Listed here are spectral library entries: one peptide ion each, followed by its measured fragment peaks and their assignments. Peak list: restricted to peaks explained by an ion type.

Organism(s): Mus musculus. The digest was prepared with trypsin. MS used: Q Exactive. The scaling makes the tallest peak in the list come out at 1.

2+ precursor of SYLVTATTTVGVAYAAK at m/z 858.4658
136.076;0.170 <imm Y>
147.113;0.148 <y1>
201.124;0.205 <y2-NH3>
223.108;0.927 <a2>
251.103;1.000 <b2>
364.187;0.921 <b3>
452.251;0.254 <y4>
523.288;0.302 <y5>
679.380;0.214 <y7>
1081.594;0.503 <y11>
1152.619;0.238 <y12>
1153.628;0.295 <y12 isotope>
1253.671;0.322 <y13>
Certainty: almost certain